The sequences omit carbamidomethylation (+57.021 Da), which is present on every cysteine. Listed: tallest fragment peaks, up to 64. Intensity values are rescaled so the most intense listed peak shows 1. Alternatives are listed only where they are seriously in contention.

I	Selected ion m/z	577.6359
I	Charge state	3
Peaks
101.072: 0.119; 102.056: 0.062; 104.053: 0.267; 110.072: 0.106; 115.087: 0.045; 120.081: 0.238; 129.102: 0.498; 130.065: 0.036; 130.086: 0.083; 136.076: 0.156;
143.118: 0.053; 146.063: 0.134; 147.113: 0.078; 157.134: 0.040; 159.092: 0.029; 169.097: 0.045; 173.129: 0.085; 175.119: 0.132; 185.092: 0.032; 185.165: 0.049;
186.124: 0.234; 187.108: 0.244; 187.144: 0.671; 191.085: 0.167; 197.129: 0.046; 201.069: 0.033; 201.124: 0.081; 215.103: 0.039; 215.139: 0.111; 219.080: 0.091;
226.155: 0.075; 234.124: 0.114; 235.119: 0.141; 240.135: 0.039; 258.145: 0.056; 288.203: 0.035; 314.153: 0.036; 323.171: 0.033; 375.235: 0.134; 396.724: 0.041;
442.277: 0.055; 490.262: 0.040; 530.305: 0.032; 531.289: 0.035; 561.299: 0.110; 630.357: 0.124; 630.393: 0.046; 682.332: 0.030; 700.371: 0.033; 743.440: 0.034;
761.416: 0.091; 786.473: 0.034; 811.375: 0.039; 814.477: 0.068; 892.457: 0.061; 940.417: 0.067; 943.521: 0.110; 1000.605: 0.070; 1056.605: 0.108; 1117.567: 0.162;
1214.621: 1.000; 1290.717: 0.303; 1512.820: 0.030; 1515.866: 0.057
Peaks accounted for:
175.119 y1 +R
288.203 y2 +L
375.235 y3 +S
490.262 y4 +D
561.299 y5 +A
761.416 y7 +SL
892.457 y8 +M
1117.567 y10 +PQ
1214.621 y11 +P
700.371 y13++ +GK
1512.820 y14 +L
219.080 b2 +MS
201.069 b2-H2O
314.153 b3-H2O
191.085 a2
240.135 SLG-H2O internal
258.145 SLG internal
323.171 PPQ internal
101.072 Q immonium
104.053 M immonium
Match: MSLGKPPQMSLADSLR (almost certain)
Molecular formula: C73H127N21O23S2
Calculated monoisotopic mass: 1729.8855 Da
Precursor mass error: +0.2 ppm
Matched intensity: 36%
Backbone bonds with an ion: 11 of 15
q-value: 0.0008
From protein: BCLAF1 and THRAP3 family member 3 (Bclaf3, A2AG58)
Organism: Mus musculus
Neutral mass: 1729.886 Da
Stretches of unproven order: M1-S2, G4-K5, P7-Q8, S10-L11

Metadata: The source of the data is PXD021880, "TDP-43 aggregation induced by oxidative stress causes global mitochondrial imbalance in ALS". Derived from Mus musculus. Enzymatic digestion was performed using trypsin. The mass spectrometer used for acquisition was Q Exactive HF. Multiply charged fragments may be listed at their singly charged m/z, since the data were charge-deconvoluted.